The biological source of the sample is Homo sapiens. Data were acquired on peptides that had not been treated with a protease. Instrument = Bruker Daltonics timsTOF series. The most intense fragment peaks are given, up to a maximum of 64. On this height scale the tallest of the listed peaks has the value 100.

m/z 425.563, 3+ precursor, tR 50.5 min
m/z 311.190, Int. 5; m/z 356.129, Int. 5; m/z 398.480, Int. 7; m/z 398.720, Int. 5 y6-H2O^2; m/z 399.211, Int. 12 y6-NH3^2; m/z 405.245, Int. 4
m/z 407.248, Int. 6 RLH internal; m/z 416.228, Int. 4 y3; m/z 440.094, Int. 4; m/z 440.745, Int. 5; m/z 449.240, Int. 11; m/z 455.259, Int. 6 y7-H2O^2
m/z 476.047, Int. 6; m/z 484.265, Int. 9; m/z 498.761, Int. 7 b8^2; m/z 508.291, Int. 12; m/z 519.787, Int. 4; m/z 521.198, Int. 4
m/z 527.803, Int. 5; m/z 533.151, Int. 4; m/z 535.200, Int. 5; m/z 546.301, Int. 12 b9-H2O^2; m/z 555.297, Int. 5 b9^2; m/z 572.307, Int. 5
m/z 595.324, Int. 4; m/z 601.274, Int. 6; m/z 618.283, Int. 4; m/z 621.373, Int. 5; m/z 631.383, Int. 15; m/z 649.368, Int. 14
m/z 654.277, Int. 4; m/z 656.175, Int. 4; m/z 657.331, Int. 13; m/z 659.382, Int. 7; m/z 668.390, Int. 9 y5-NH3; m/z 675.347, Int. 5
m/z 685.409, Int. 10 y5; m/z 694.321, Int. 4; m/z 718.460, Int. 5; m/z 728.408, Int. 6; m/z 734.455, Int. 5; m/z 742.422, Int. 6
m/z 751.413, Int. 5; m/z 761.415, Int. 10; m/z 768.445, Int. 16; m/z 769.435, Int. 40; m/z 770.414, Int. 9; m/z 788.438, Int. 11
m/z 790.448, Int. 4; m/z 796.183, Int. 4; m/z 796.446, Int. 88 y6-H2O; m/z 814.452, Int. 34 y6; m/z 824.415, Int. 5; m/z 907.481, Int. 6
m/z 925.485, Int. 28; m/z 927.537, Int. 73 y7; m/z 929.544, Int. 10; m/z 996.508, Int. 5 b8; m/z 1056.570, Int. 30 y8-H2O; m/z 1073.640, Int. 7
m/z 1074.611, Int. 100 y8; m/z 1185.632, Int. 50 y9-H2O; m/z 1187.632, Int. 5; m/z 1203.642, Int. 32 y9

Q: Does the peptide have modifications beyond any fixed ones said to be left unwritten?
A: Nope.

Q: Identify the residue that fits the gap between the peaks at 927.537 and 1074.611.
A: The distance between the peaks is 147.074, which fits the residue mass of phenylalanine (F), 147.068.

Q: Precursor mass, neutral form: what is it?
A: 1273.667 Da = 3 × (m/z − 1.00728).

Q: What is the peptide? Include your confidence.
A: AEFLERLHLF [secure]

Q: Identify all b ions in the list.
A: b8 and b9.